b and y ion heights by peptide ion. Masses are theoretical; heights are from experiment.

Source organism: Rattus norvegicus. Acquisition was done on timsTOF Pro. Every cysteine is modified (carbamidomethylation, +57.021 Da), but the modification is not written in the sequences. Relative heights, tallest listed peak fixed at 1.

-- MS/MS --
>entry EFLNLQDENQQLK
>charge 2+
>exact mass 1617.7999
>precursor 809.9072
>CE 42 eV
390.202 (0.625)(b3) 504.245 (0.688)(b4) 516.314 (1.000)(y4)
617.329 (0.775)(b5) 630.357 (0.525)(y5) 759.400 (0.300)(y6)
860.415 (0.538)(b7) 874.427 (0.312)(y7) 1002.485 (0.475)(y8)
1115.569 (0.688)(y9) 1229.612 (0.538)(y10)

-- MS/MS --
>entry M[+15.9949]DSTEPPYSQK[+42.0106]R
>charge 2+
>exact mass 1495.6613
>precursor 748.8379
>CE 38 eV
263.070 (0.157)(b2) 345.224 (0.092)(y2) 350.102 (0.205)(b3)
451.149 (0.132)(b4) 473.283 (0.071)(y3) 560.315 (0.168)(y4)
580.192 (0.269)(b5) 677.245 (0.062)(b6) 723.378 (0.053)(y5)
774.297 (0.039)(b7) 820.431 (0.157)(y6) 917.484 (1.000)(y7)
937.361 (0.068)(b8) 1046.526 (0.093)(y8) 1147.574 (0.076)(y9)
1152.451 (0.028)(b10) 1234.606 (0.055)(y10) 1322.557 (0.047)(b11)
1349.633 (0.032)(y11)

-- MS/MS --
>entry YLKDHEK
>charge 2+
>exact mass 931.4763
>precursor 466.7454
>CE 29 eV
276.155 (0.610)(y2) 277.155 (1.000)(b2) 413.214 (0.404)(y3)
520.277 (0.750)(b4) 528.241 (0.993)(y4) 656.336 (0.941)(y5)
657.336 (0.676)(b5) 769.420 (0.235)(y6) 786.378 (0.441)(b6)

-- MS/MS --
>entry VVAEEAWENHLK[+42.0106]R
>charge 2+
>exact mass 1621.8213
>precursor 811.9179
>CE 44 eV
345.224 (0.573)(y2) 399.224 (0.479)(b4) 458.309 (0.271)(y3)
528.266 (0.844)(b5) 595.367 (0.792)(y4) 599.304 (0.802)(b6)
709.410 (0.760)(y5) 785.383 (0.500)(b7) 838.453 (0.615)(y6)
914.425 (0.208)(b8) 1024.532 (1.000)(y7) 1028.468 (0.875)(b9)
1095.569 (0.562)(y8) 1165.527 (0.500)(b10) 1224.612 (0.115)(y9)
1353.655 (0.667)(y10) 1424.692 (0.740)(y11)

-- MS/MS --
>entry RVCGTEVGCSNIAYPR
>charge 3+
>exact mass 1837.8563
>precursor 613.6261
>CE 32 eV
272.172 (0.610)(y2) 352.163 (0.469)(b6++) 401.697 (0.390)(b7++)
416.207 (0.360)(b3) 430.208 (0.512)(b8++) 435.235 (0.390)(y3)
473.229 (0.342)(b4) 506.272 (0.634)(y4) 510.223 (0.646)(b9++)
574.277 (0.366)(b5) 610.761 (0.488)(b11++) 619.356 (0.530)(y5)
667.303 (0.421)(b12++) 702.822 (0.555)(b13++) 703.319 (1.000)(b6)
733.399 (0.415)(y6) 802.388 (0.396)(b7) 820.431 (0.616)(y7)
859.409 (0.799)(b8) 980.462 (0.250)(y8) 1019.440 (0.183)(b9)
1037.483 (0.256)(y9) 1106.472 (0.512)(b10) 1136.552 (0.195)(y10)
1220.515 (0.329)(b11)

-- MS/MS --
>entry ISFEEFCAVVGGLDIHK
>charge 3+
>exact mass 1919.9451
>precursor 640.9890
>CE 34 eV
201.123 (0.219)(b2) 284.172 (0.190)(y2) 397.256 (0.198)(y3)
419.743 (0.181)(y8++) 469.277 (0.289)(y9++) 477.234 (0.139)(b4)
512.283 (0.090)(y4) 584.811 (0.167)(y11++) 606.277 (0.209)(b5)
625.367 (0.217)(y5) 658.345 (0.165)(y12++) 682.388 (0.346)(y6)
722.866 (0.096)(y13++) 739.410 (1.000)(y7) 753.345 (0.066)(b6)
787.388 (0.141)(y14++) 838.478 (0.508)(y8) 860.922 (0.103)(y15++)
887.927 (0.106)(b16++) 904.438 (0.292)(y16++) 913.376 (0.064)(b7)
937.547 (0.291)(y9) 984.413 (0.146)(b8) 1008.584 (0.141)(y10)
1083.482 (0.118)(b9) 1168.614 (0.075)(y11) 1315.683 (0.110)(y12)
1444.725 (0.057)(y13)

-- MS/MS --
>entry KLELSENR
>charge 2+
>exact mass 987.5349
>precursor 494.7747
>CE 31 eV
242.186 (0.041)(b2) 289.162 (0.099)(y2) 371.229 (0.095)(b3)
418.204 (0.062)(y3) 484.313 (0.038)(b4) 505.237 (0.312)(y4)
571.345 (0.012)(b5) 618.321 (0.575)(y5) 700.388 (0.036)(b6)
747.363 (0.996)(y6) 814.430 (0.024)(b7) 860.447 (1.000)(y7)